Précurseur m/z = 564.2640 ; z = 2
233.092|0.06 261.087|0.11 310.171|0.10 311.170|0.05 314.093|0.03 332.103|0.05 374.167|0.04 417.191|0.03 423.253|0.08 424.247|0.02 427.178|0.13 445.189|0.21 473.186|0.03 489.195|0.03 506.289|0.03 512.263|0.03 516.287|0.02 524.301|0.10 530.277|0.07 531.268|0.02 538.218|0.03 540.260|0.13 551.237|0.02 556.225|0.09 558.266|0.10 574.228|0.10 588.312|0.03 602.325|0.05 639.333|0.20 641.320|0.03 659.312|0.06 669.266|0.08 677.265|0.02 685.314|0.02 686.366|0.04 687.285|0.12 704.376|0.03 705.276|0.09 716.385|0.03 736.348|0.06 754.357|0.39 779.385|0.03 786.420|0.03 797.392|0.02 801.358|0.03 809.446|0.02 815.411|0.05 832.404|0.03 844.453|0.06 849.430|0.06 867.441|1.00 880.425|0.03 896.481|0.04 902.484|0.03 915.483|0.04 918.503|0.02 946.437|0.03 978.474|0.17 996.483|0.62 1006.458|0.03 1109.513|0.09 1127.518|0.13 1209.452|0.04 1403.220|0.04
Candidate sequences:
1. MELDDTLKY	99%
PTMs: none
Elemental formula: C49H78N10O18S
Calculated monoisotopic mass: 1126.5216 Da
Mass error: -7.2 ppm
Intensity explained: 66%
Backbone bonds with an ion: 8 of 8
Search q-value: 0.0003
Fragment assignments: y7 at 867.441, y8 at 996.483, y6 at 754.357, internal LDDT at 445.189, y5 at 639.333, y8-18 at 978.474, p at 1127.518, b2 at 261.087, y2 at 310.171, y4 at 524.301, b6 at 705.276, y3 at 423.253, y7-18 at 849.430, y6-18 at 736.348, a2 at 233.092, y5-18^2 at 311.170, internal DDT at 332.103, b3 at 374.167, internal DDT-18 at 314.093, internal ELDD at 473.186, b8 at 946.437, b4 at 489.195, y4-18 at 506.289, a6 at 677.265

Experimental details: Biological source: Homo sapiens. The sample: material: pleural effusion cells; clinical group: epithelioid malignant pleural mesothelioma; extract: HLA class I peptides (W6/32 immunoprecipitation). Measurement was carried out with no protease digestion. The experiment used Bruker Daltonics timsTOF series as its mass spectrometer.